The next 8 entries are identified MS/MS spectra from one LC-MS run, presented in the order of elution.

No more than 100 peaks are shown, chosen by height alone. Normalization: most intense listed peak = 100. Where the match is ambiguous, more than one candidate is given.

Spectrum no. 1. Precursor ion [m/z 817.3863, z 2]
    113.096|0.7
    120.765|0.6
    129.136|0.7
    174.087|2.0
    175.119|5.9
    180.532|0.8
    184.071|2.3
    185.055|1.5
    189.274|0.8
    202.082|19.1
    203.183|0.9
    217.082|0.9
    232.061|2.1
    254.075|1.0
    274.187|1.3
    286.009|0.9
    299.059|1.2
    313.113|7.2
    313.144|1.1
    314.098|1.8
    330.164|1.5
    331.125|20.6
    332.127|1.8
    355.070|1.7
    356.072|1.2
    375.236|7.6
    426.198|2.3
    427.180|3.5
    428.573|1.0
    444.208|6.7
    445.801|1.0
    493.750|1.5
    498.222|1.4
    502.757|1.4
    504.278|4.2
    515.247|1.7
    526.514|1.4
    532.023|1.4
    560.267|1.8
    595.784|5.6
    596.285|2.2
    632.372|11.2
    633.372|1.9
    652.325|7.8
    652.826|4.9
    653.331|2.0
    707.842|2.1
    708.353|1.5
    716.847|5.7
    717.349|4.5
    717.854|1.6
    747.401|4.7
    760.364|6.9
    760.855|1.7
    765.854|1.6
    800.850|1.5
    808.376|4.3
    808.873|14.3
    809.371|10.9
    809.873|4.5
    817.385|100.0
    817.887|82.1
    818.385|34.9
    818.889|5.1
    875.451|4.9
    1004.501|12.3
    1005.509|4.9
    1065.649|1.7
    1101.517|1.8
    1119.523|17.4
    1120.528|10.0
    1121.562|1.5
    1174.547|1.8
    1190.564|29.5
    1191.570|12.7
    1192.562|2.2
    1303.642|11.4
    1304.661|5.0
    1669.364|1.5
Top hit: NSELADEQDKETVR (confidence 0.99)
Marked peaks:
mz,ion
174.087,a2
175.119,y1
184.071,b2-H2O
185.055,b2-NH3
202.082,b2
217.082,SE internal
274.187,y2
313.113,b3-H2O
314.098,b3-NH3
330.164,SEL internal
331.125,b3
332.127,b3 M+1
375.236,y3
426.198,b4-H2O
427.180,b4-NH3
444.208,b4
493.750,y8-H2O²⁺
498.222,b5-NH3
502.757,y8²⁺
504.278,y4
515.247,b5
560.267,y9²⁺
595.784,y10²⁺
596.285,y10²⁺ M+1
632.372,y5
633.372,y5 M+1
652.325,y11²⁺
652.826,y11²⁺ M+1
653.331,y11²⁺ M+2
707.842,y12-H2O²⁺
716.847,y12²⁺
717.349,y12²⁺ M+1
717.854,y12²⁺ M+2
747.401,y6
760.364,y13²⁺
808.376,precursor-H2O²⁺
808.873,precursor-NH3²⁺
809.371,precursor-NH3²⁺ M+1
809.873,precursor-NH3²⁺ M+2
817.385,precursor²⁺
817.887,precursor²⁺ M+1
818.385,precursor²⁺ M+2
818.889,precursor²⁺ M+3
875.451,y7
1004.501,y8
1005.509,y8 M+1
1101.517,y9-H2O
1119.523,y9
1120.528,y9 M+1
1190.564,y10
1191.570,y10 M+1
1303.642,y11

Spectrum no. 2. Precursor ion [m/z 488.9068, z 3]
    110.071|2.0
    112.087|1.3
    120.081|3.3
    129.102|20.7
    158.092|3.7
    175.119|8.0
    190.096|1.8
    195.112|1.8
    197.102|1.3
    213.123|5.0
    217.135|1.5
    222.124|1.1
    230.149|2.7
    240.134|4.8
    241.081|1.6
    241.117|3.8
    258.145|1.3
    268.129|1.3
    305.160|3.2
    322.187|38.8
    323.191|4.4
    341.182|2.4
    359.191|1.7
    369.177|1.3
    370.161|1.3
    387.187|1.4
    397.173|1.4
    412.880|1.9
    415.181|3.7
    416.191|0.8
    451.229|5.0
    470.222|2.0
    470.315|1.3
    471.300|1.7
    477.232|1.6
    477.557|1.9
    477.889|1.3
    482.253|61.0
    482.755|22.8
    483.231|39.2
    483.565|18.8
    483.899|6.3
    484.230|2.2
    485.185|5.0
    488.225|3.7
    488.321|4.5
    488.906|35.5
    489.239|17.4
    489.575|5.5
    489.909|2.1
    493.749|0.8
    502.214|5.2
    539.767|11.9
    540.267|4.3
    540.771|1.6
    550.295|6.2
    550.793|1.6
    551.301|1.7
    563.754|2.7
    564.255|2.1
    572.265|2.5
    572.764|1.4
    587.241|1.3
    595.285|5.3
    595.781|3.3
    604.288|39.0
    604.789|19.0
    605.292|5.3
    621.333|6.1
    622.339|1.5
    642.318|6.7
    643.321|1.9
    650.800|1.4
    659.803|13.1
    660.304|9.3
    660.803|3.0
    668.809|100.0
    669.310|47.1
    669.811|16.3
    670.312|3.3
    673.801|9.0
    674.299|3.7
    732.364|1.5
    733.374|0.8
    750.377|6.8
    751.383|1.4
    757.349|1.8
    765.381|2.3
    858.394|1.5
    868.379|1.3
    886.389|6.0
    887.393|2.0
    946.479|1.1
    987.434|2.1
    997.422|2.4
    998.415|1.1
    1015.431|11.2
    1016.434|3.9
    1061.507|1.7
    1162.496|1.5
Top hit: KEEDGREAVEFR (confidence 0.99)
Marked peaks:
mz,ion
112.087,immonium R-NH3
120.081,immonium F
158.092,y1-NH3
175.119,y1
230.149,a2
240.134,b2-H2O
241.117,b2-NH3
258.145,b2
305.160,y2-NH3
322.187,y2
323.191,y2 M+1
359.191,a3
369.177,b3-H2O
370.161,b3-NH3
387.187,b3
451.229,y3
482.253,y8²⁺
482.755,y8²⁺ M+1
483.231,precursor-NH3³⁺
483.565,precursor-NH3³⁺ M+1
483.899,precursor-NH3³⁺ M+2
484.230,precursor-NH3³⁺ M+3
485.185,b4-NH3
488.906,precursor³⁺
489.239,precursor³⁺ M+1
489.575,precursor³⁺ M+2
489.909,precursor³⁺ M+3
502.214,b4
539.767,y9²⁺
540.267,y9²⁺ M+1
540.771,y9²⁺ M+2
550.295,y4
551.301,y4 M+1
563.754,b10-NH3²⁺
564.255,b10-NH3²⁺ M+1
572.265,b10²⁺
572.764,b10²⁺ M+1
595.285,y10-H2O²⁺
595.781,y10-H2O²⁺ M+1
604.288,y10²⁺
604.789,y10²⁺ M+1
605.292,y10²⁺ M+2
621.333,y5
622.339,y5 M+1
659.803,y11-H2O²⁺
660.304,y11-H2O²⁺ M+1
660.803,y11-H2O²⁺ M+2
668.809,y11²⁺
669.310,y11²⁺ M+1
669.811,y11²⁺ M+2
670.312,y11²⁺ M+3
732.364,y6-H2O
750.377,y6
751.383,y6 M+1
946.479,y8-NH3
1061.507,y9-NH3

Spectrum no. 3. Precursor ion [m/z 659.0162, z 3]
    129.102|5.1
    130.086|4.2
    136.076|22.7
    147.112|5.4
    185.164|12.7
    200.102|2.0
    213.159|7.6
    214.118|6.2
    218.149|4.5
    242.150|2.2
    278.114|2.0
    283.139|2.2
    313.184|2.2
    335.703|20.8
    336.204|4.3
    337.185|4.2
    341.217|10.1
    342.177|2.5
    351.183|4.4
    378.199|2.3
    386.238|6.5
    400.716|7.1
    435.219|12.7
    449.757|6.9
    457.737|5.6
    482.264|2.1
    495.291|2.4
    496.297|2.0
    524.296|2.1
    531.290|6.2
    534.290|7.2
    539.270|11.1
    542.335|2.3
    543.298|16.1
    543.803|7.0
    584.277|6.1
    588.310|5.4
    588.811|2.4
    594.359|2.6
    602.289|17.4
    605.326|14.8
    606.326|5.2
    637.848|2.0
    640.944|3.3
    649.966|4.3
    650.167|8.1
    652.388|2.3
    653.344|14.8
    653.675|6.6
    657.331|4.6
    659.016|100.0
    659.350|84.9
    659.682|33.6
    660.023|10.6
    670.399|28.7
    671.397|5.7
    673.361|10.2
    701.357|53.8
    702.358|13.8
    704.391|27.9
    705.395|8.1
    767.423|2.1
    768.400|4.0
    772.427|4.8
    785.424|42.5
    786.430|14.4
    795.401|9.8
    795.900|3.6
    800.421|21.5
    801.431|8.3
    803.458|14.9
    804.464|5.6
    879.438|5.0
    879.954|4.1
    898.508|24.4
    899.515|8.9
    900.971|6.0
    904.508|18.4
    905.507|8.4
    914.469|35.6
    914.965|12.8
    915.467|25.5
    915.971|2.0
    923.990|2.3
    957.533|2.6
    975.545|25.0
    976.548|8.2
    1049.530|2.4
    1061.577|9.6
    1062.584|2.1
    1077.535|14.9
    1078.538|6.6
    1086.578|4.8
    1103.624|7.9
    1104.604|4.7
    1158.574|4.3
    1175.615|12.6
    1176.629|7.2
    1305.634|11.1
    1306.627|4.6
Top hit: RQETSVVNYIDQRPAAK (confidence 0.99)
Marked peaks:
mz,ion
129.102,y1-H2O
130.086,y1-NH3
136.076,immonium Y
147.112,y1
214.118,VN internal
218.149,y2
278.114,NY internal
313.184,VVN internal
335.703,y6²⁺
336.204,y6²⁺ M+1
342.177,b6-H2O²⁺
351.183,b6²⁺
386.238,y4
400.716,b7²⁺
449.757,y8²⁺
457.737,b8²⁺
531.290,y9²⁺
539.270,b9²⁺
542.335,y5
584.277,b5-H2O
588.310,y10²⁺
588.811,y10²⁺ M+1
602.289,b5
637.848,y11²⁺
653.344,precursor-NH3³⁺
653.675,precursor-NH3³⁺ M+1
659.016,precursor³⁺
659.350,precursor³⁺ M+1
659.682,precursor³⁺ M+2
660.023,precursor³⁺ M+3
670.399,y6
671.397,y6 M+1
673.361,a6
701.357,b6
702.358,b6 M+1
767.423,y7-H2O
768.400,y7-NH3
772.427,a7
785.424,y7
786.430,y7 M+1
795.401,b13²⁺
795.900,b13²⁺ M+1
800.421,b7
801.431,b7 M+1
879.438,b15²⁺
898.508,y8
899.515,y8 M+1
900.971,y16-H2O²⁺
914.469,b8
915.467,b8 M+1
1049.530,a9
1061.577,y9
1062.584,y9 M+1
1077.535,b9
1078.538,b9 M+1
1158.574,y10-NH3
1175.615,y10
1305.634,b11
1306.627,b11 M+1

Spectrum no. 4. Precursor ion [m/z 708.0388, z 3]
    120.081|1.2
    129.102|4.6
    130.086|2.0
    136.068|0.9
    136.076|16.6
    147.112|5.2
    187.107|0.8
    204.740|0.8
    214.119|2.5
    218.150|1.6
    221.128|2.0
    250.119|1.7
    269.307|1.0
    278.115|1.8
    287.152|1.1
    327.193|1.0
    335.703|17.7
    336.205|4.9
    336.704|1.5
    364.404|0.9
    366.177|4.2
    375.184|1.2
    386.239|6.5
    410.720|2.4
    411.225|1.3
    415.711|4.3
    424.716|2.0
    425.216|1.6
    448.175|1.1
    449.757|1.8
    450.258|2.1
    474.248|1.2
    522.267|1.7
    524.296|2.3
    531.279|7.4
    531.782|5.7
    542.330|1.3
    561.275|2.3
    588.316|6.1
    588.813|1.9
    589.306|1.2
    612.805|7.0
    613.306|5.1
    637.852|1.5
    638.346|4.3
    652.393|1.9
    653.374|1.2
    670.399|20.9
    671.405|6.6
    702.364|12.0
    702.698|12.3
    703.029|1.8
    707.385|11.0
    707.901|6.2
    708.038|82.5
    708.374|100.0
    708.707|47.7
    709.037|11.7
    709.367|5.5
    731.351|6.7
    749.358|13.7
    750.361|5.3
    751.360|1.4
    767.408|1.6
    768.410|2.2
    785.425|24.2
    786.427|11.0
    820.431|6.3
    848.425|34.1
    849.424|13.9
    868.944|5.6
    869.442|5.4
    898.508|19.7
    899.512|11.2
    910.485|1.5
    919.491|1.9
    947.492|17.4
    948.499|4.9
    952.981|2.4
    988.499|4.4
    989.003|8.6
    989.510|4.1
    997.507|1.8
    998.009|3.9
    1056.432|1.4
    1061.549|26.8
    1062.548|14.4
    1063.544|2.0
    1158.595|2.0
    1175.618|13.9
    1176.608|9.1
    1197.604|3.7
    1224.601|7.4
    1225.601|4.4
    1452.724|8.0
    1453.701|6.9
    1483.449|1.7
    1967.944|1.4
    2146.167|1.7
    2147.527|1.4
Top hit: FRQETSVVNYIDQRPAAK (confidence 0.99)
Marked peaks:
mz,ion
120.081,immonium F
129.102,y1-H2O
130.086,y1-NH3
136.076,immonium Y
147.112,y1
187.107,SV internal
214.119,VN internal
218.150,y2
250.119,NY-CO internal
278.115,NY internal
287.152,b2-NH3
327.193,y6-NH3²⁺
335.703,y6²⁺
336.205,y6²⁺ M+1
336.704,y6²⁺ M+2
366.177,b6-H2O²⁺
375.184,b6²⁺
386.239,y4
415.711,b7-H2O²⁺
424.716,b7²⁺
425.216,b7²⁺ M+1
449.757,y8²⁺
474.248,b8²⁺
522.267,b9-H2O²⁺
531.279,b9²⁺
531.782,b9²⁺ M+1
561.275,b4
588.316,y10²⁺
588.813,y10²⁺ M+1
612.805,b10²⁺
613.306,b10²⁺ M+1
637.852,y11²⁺
653.374,y6-NH3
670.399,y6
671.405,y6 M+1
702.364,precursor-NH3³⁺
702.698,precursor-NH3³⁺ M+1
703.029,precursor-NH3³⁺ M+2
708.038,precursor³⁺
708.374,precursor³⁺ M+1
708.707,precursor³⁺ M+2
709.037,precursor³⁺ M+3
731.351,b6-H2O
749.358,b6
750.361,b6 M+1
751.360,b6 M+2
767.408,y7-H2O
768.410,y7-NH3
785.425,y7
786.427,y7 M+1
820.431,a7
848.425,b7
849.424,b7 M+1
868.944,b14²⁺
869.442,b14²⁺ M+1
898.508,y8
899.512,y8 M+1
947.492,b8
948.499,b8 M+1
952.981,b16²⁺
988.499,b17²⁺
989.003,b17²⁺ M+1
989.510,b17²⁺ M+2
1061.549,b9
1062.548,b9 M+1
1063.544,b9 M+2
1158.595,y10-NH3
1175.618,y10
1224.601,b10
1225.601,b10 M+1
1452.724,b12

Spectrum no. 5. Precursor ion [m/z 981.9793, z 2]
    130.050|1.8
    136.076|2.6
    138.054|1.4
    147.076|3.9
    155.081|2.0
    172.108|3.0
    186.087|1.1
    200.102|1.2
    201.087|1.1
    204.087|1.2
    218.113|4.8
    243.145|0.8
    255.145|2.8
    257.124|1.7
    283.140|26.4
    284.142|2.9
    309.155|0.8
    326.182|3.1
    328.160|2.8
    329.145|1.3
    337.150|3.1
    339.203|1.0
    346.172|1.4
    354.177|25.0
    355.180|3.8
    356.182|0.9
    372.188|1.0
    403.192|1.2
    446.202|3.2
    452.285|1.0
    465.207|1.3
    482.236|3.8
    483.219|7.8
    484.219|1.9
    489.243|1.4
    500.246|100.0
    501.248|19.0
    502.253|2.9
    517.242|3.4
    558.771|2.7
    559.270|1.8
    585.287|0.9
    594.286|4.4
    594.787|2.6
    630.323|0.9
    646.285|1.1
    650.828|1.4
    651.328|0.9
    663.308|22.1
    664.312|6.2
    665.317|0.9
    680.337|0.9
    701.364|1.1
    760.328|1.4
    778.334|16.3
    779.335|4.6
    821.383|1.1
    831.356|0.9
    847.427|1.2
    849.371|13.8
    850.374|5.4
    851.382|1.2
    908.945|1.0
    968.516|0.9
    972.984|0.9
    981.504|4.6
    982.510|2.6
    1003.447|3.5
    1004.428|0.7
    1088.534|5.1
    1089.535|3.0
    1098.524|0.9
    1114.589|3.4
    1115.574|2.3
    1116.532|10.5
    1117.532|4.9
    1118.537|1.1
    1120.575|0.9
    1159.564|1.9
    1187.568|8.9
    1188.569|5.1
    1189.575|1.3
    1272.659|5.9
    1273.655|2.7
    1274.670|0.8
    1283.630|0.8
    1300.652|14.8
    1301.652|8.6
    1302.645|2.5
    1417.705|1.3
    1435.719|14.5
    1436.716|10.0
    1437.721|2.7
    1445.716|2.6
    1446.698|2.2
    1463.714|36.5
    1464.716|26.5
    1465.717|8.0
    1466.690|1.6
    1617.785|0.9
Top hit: EVDRYDAPGIALYPGQAQ (confidence 0.99)
Marked peaks:
mz,ion
130.050,y1-NH3
136.076,immonium Y
147.076,y1
155.081,PG internal
186.087,GQ internal
200.102,y2-H2O
201.087,y2-NH3
218.113,y2
257.124,GQA internal
283.140,PGQ internal
284.142,PGQ internal M+1
328.160,y3-H2O
329.145,y3-NH3
339.203,APGI internal
346.172,y3
354.177,PGQA internal
355.180,PGQA internal M+1
356.182,PGQA internal M+2
403.192,y4
446.202,YPGQ internal
452.285,PGIAL internal
482.236,b4-H2O
483.219,b4-NH3
484.219,b4-NH3 M+1
500.246,b4
501.248,b4 M+1
502.253,b4 M+2
558.771,b10²⁺
559.270,b10²⁺ M+1
585.287,b11-H2O²⁺
594.286,b11²⁺
594.787,b11²⁺ M+1
646.285,b5-NH3
650.828,b12²⁺
651.328,b12²⁺ M+1
663.308,b5
664.312,b5 M+1
665.317,b5 M+2
760.328,b6-H2O
778.334,b6
779.335,b6 M+1
821.383,a7
831.356,b7-H2O
847.427,y8
849.371,b7
850.374,b7 M+1
851.382,b7 M+2
908.945,b17²⁺
1003.447,b9
1088.534,a10
1089.535,a10 M+1
1098.524,b10-H2O
1114.589,y11
1116.532,b10
1117.532,b10 M+1
1118.537,b10 M+2
1187.568,b11
1188.569,b11 M+1
1189.575,b11 M+2
1272.659,a12
1273.655,a12 M+1
1283.630,b12-NH3
1300.652,b12
1301.652,b12 M+1
1302.645,b12 M+2
1435.719,a13
1436.716,a13 M+1
1437.721,a13 M+2
1445.716,b13-H2O
1446.698,b13-NH3
1463.714,b13
1464.716,b13 M+1
1465.717,b13 M+2
1617.785,b15

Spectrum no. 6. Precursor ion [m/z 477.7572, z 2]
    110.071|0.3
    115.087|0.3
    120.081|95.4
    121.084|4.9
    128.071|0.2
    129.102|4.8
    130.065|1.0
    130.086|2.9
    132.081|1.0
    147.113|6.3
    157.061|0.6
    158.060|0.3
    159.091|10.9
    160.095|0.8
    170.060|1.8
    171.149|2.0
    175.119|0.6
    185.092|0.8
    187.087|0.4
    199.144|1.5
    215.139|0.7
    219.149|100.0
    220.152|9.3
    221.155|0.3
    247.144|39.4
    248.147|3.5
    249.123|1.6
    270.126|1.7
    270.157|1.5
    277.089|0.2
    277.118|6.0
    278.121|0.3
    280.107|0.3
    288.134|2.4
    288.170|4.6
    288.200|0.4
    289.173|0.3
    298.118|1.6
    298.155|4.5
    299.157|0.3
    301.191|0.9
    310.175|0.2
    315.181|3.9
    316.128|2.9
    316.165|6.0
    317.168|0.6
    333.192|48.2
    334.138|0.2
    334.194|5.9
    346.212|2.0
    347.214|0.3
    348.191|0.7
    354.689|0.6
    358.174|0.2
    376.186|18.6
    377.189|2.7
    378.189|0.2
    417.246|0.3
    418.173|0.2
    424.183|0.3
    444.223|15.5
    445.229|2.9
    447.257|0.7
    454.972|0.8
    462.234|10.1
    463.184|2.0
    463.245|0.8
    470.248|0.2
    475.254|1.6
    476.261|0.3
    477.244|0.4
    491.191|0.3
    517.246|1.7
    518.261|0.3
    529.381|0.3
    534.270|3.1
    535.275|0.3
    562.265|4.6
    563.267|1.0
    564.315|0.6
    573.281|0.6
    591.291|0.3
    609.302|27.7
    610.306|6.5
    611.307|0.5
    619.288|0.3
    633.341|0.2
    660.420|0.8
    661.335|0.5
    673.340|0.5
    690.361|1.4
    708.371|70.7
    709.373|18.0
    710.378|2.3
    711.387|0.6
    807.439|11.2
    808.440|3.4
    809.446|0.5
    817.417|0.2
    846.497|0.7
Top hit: FVVFEWK (confidence 0.99)
Marked peaks:
mz,ion
120.081,immonium F
121.084,immonium F M+1
129.102,y1-H2O
130.086,y1-NH3
147.113,y1
159.091,immonium W
160.095,immonium W M+1
171.149,VV-CO internal
199.144,VV internal
219.149,a2
220.152,a2 M+1
221.155,a2 M+2
247.144,b2
248.147,b2 M+1
249.123,FE-CO internal
277.118,FE internal
278.121,FE internal M+1
288.134,EW-CO internal
298.118,EW-H2O internal
315.181,y2-H2O
316.128,EW internal
316.165,y2-NH3
317.168,y2-NH3 M+1
333.192,y2
334.194,y2 M+1
346.212,b3
347.214,b3 M+1
354.689,y5²⁺
358.174,VFE-H2O internal
376.186,VFE internal
377.189,VFE internal M+1
378.189,VFE internal M+2
444.223,y3-H2O
445.229,y3-H2O M+1
462.234,y3
475.254,VVFE internal
476.261,VVFE internal M+1
562.265,VFEW internal
563.267,VFEW internal M+1
591.291,y4-H2O
609.302,y4
610.306,y4 M+1
611.307,y4 M+2
690.361,y5-H2O
708.371,y5
709.373,y5 M+1
710.378,y5 M+2
711.387,y5 M+3
807.439,y6
808.440,y6 M+1
809.446,y6 M+2

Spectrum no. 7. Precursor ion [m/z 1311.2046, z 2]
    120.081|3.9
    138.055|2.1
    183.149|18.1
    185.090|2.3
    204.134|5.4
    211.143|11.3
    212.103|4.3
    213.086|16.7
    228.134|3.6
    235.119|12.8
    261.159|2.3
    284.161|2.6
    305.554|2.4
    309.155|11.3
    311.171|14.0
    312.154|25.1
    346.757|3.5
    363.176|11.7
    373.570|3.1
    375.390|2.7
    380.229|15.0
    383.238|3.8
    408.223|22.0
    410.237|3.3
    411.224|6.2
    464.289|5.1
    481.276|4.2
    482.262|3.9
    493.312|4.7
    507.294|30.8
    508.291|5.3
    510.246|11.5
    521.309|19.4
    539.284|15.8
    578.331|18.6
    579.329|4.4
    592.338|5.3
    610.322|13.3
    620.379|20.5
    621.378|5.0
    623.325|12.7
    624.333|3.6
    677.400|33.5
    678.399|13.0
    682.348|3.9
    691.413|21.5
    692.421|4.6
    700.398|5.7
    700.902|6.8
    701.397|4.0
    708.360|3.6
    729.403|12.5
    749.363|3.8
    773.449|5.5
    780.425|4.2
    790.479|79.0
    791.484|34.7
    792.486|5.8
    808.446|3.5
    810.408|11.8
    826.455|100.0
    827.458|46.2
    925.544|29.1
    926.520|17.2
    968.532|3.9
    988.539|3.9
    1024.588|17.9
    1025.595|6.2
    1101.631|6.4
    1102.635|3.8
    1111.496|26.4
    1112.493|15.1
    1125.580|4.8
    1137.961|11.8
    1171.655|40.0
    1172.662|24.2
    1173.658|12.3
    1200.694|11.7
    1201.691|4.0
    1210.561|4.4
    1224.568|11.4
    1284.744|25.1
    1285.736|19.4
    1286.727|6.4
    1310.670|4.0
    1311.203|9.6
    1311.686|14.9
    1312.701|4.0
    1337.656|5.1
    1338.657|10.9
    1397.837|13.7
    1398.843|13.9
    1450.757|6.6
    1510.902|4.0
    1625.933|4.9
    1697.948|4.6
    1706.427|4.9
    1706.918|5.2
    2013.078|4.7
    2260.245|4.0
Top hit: PDVVQAAEDADILIFVVPHQFIGK (confidence 0.99)
Marked peaks:
mz,ion
120.081,immonium F
185.090,a2
204.134,y2
213.086,b2
228.134,VQ internal
235.119,PH internal
261.159,IF internal
284.161,a3
312.154,b3
363.176,PHQ internal
411.224,b4
464.289,y4
510.246,PHQF internal
539.284,b5
592.338,y5
610.322,b6
623.325,PHQFI internal
624.333,PHQFI internal M+1
729.403,y6
810.408,b8
826.455,y7
827.458,y7 M+1
925.544,y8
1024.588,y9
1025.595,y9 M+1
1111.496,b11
1112.493,b11 M+1
1171.655,y10
1172.662,y10 M+1
1173.658,y10 M+2
1224.568,b12
1284.744,y11
1285.736,y11 M+1
1311.203,precursor²⁺
1337.656,b13
1397.837,y12
1398.843,y12 M+1
1450.757,b14
1510.902,y13
1625.933,y14

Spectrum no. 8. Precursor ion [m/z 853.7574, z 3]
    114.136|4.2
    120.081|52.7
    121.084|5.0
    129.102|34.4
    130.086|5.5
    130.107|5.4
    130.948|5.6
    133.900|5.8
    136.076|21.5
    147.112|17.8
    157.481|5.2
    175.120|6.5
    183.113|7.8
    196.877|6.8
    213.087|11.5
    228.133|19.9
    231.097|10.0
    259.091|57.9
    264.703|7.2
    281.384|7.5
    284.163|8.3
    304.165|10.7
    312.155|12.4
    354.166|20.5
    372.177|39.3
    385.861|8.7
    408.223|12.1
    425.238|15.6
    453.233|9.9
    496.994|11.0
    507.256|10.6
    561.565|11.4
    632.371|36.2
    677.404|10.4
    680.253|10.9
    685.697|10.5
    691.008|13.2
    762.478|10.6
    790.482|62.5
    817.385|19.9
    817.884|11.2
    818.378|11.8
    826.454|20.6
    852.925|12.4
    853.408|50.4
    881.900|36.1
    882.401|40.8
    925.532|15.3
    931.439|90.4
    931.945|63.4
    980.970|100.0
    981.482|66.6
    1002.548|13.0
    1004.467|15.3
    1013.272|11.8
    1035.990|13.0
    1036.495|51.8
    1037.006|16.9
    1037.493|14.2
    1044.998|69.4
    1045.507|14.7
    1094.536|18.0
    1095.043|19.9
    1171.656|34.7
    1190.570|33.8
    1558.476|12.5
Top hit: EELVQVVENSELADEQDKETVR (confidence 0.90)
Marked peaks:
mz,ion
175.120,y1
228.133,VQ internal
231.097,a2
259.091,b2
354.166,b3-H2O
372.177,b3
453.233,b4-H2O
632.371,y5
817.385,y14²⁺
817.884,y14²⁺ M+1
881.900,y15²⁺
882.401,y15²⁺ M+1
931.439,y16²⁺
931.945,y16²⁺ M+1
980.970,y17²⁺
1035.990,y18-H2O²⁺
1036.495,y18-NH3²⁺
1037.006,y18-NH3²⁺ M+1
1044.998,y18²⁺
1045.507,y18²⁺ M+1
1094.536,y19²⁺
1095.043,y19²⁺ M+1
1190.570,y10

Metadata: The sample was sourced from Homo sapiens. Fragmented using HCD.